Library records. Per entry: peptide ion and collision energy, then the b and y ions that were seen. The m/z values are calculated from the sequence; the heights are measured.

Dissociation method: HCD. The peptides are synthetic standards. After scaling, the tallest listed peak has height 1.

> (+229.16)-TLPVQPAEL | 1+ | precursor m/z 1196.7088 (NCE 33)
261.145:0.02 "y2"
331.218:0.40 "b1"
332.182:0.01 "y3"
429.234:0.22 "y4"
444.302:1.00 "b2"
541.355:0.09 "b3"
557.293:0.05 "y5"
640.423:0.50 "b4"
753.414:0.12 "y7"
768.482:0.96 "b5"
865.534:0.02 "b6"
866.498:0.05 "y8"
936.572:0.07 "b7"
1065.614:0.11 "b8"

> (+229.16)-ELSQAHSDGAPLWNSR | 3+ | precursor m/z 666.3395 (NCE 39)
175.119:0.43 "y1"
262.151:0.09 "y2"
359.213:0.23 "b1"
376.194:0.09 "y3"
448.245:0.23 "b6^2+"
472.297:0.23 "b2"
491.761:0.16 "b7^2+"
549.275:0.28 "b8^2+"
559.329:0.31 "b3"
562.273:0.17 "y4"
577.786:0.37 "b9^2+"
613.304:0.22 "b10^2+"
620.297:0.07 "y11^2+"
661.831:0.06 "b11^2+"
675.357:0.07 "y5"
687.387:0.91 "b4"
758.425:1.00 "b5"
772.410:0.71 "y6"
843.447:0.13 "y7"
900.469:0.63 "y8"
1015.496:0.21 "y9"
1102.528:0.47 "y10"
1239.587:0.05 "y11"

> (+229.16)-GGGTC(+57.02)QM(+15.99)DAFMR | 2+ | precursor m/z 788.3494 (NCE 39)
175.119:0.45 "y1"
287.192:0.11 "b1"
306.159:0.07 "y2"
344.213:0.08 "b2"
401.235:0.08 "b3"
453.228:0.05 "y3"
502.282:0.22 "b4"
524.265:1.00 "y4"
639.292:0.10 "y5"
662.313:0.22 "b5"
790.372:0.17 "b6"
1052.434:0.03 "b8"

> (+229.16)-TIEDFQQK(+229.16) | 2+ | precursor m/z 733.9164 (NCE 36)
331.218:0.45 "b1"
376.276:0.36 "y1"
444.302:0.26 "b2"
504.334:0.31 "y2"
573.345:0.27 "b3"
632.393:0.23 "y3"
688.371:1.00 "b4"
779.461:0.69 "y4"
835.440:0.19 "b5"
894.488:0.25 "y5"
963.498:0.28 "b6"
1023.531:0.32 "y6"
1091.557:0.20 "b7"
1136.615:0.28 "y7"

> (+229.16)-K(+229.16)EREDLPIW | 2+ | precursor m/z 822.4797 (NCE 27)
205.097:0.04 "y1"
318.181:0.02 "y2"
415.234:0.10 "y3"
501.311:0.04 "b4^2+"
528.318:0.10 "y4"
558.824:1.00 "b5^2+"
587.428:0.02 "b1"
615.366:0.39 "b6^2+"
663.893:0.14 "b7^2+"
716.471:0.04 "b2"
720.435:0.62 "b8^2+"
928.489:0.04 "y7"
1116.641:0.11 "b5"
1229.725:0.05 "b6"

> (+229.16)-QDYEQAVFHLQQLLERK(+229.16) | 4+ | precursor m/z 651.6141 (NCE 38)
120.081:0.40 "imm(F)"
266.692:0.09 "y2^2+"
358.229:0.17 "b1"
376.276:0.36 "y1"
387.755:0.03 "y4^2+"
444.297:0.05 "y5^2+"
465.287:0.26 "y9^3+"
473.256:0.91 "b2"
508.327:0.11 "y6^2+"
514.310:0.03 "y10^3+"
532.377:0.10 "y2"
572.356:0.51 "y7^2+"
628.898:1.00 "y8^2+"
636.319:0.80 "b3"
674.330:0.04 "b9^2+"
697.427:0.73 "y9^2+"
765.362:0.96 "b4"
770.962:0.72 "y10^2+"
774.503:0.06 "y4"
794.901:0.04 "b11^2+"
820.496:0.20 "y11^2+"
856.014:0.13 "y12^2+"
858.931:0.03 "b12^2+"
893.420:0.68 "b5"
964.457:0.75 "b6"
1015.646:0.10 "y6"
1063.526:0.30 "b7"
1143.705:0.22 "y7"
1210.594:0.13 "b8"
1256.789:0.15 "y8"

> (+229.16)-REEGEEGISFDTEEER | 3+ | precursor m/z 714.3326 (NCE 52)
175.119:1.00 "y1"
193.639:0.16 "b1^2+"
258.161:0.07 "b2^2+"
304.162:0.51 "y2"
322.682:0.19 "b3^2+"
351.193:0.08 "b4^2+"
386.271:0.14 "b1"
415.714:0.25 "b5^2+"
433.204:0.12 "y3"
480.235:0.17 "b6^2+"
508.746:0.19 "b7^2+"
515.314:0.04 "b2"
562.247:0.05 "y4"
563.257:0.01 "y9^2+"
565.288:0.02 "b8^2+"
608.804:0.01 "b9^2+"
644.357:0.07 "b3"
663.294:0.19 "y5"
701.378:0.05 "b4"
778.321:0.05 "y6"
830.421:0.07 "b5"
925.390:0.01 "y7"
959.463:0.06 "b6"
1012.422:0.02 "y8"
1016.485:0.07 "b7"

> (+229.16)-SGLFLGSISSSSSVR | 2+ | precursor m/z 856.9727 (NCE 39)
175.119:0.88 "y1"
274.187:0.11 "y2"
317.202:0.41 "b1"
361.219:0.08 "y3"
374.224:0.75 "b2"
448.251:0.11 "y4"
487.308:1.00 "b3"
535.283:0.07 "y5"
622.315:0.08 "y6"
634.376:0.88 "b4"
709.348:0.19 "y7"
747.460:0.35 "b5"
804.482:0.24 "b6"
822.432:0.09 "y8"
891.514:0.39 "b7"
909.464:0.10 "y9"
966.485:0.46 "y10"
1004.598:0.09 "b8"
1079.569:0.28 "y11"
1091.630:0.08 "b9"
1178.662:0.03 "b10"
1226.638:0.22 "y12"
1265.694:0.02 "b11"
1339.722:0.04 "y13"
1352.726:0.02 "b12"
1396.743:0.10 "y14"
1439.758:0.02 "b13"

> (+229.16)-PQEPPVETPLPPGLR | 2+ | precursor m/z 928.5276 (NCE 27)
175.119:0.11 "y1"
327.223:0.01 "b1"
442.277:0.02 "y4"
455.282:0.14 "b2"
539.330:0.15 "y5"
584.324:1.00 "b3"
636.869:0.07 "y12^2+"
681.377:0.07 "b4"
749.467:0.06 "y7"
850.515:0.23 "y8"
877.498:0.04 "b6"
979.557:0.03 "y9"
1006.541:0.16 "b7"
1107.588:0.04 "b8"
1175.678:0.04 "y11"
1272.731:0.41 "y12"
1317.725:0.10 "b10"
1401.774:0.03 "y13"
1681.936:0.01 "b14"